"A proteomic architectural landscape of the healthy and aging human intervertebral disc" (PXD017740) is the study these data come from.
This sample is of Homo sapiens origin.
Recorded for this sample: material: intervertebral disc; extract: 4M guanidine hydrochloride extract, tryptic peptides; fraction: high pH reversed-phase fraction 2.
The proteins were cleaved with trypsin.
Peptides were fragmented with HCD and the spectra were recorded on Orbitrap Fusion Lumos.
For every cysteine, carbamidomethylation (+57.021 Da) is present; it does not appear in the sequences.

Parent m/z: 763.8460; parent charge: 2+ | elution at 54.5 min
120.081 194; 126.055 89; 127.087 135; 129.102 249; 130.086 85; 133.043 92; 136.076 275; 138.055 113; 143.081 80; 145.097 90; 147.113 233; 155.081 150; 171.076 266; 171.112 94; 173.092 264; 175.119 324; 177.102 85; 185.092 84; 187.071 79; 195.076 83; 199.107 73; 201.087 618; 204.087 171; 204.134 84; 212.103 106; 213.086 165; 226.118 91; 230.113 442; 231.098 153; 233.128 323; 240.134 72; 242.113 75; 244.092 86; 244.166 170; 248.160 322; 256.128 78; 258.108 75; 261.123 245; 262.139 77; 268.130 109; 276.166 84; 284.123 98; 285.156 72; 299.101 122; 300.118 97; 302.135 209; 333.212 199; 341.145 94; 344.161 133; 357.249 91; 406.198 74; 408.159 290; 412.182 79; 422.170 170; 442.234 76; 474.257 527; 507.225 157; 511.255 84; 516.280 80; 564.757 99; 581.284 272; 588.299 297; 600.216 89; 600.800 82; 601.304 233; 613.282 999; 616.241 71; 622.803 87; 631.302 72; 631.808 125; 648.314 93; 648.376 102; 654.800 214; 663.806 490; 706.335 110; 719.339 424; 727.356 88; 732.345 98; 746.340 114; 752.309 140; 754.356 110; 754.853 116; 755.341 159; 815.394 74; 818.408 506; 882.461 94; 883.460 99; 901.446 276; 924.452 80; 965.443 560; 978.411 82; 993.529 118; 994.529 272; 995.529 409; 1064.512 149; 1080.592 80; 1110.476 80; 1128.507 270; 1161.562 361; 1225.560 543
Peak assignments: 147.113 -> y1+ +K; 248.160 -> y2+ +T; 474.257 -> y4+ +PE; 588.299 -> y5+ +N; 719.339 -> y6+ +M; 818.408 -> y7+ +V; 965.443 -> y8+ +M[Oxidation]; 1128.507 -> y9+ +Y; 564.757 -> y9++; 1225.560 -> y10+ +P; 613.282 -> y10++; 663.806 -> y11++ +T; 201.087 -> b2+ +AE; 302.135 -> b3+ +T; 129.102 -> y1-H2O+; 130.086 -> y1-NH3+; 901.446 -> y8-CH4SO+; 1064.512 -> y9-CH4SO+; 1161.562 -> y10-CH4SO+; 581.284 -> y10-CH4SO++; 631.808 -> y11-CH4SO++; 654.800 -> y11-H2O++; 284.123 -> b3-H2O+; 173.092 -> a2+; 755.341 -> prec-NH3++; 171.112 -> TP-CO internal; 199.107 -> TP internal; 212.103 -> NP internal; 213.086 -> ET-H2O internal; 231.098 -> ET internal; 233.128 -> PY-CO internal; 261.123 -> PY internal; 341.145 -> NPE internal; 408.159 -> PYM[Oxidation] internal; 507.225 -> PYM[Oxidation]V internal; 752.309 -> PYM[Oxidation]VMN internal; 136.076 -> immonium Y
Proposed sequence: AETPYM[Oxidation]VMNPETK, probability 0.99
Chemical formula: C65H103N15O23S2
Calculated mass: 1525.6793 Da
Precursor error: -1.2 ppm
Bond coverage: 10 of 12
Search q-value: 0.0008
Source protein: Cartilage intermediate layer protein 1 (CILP, O75339)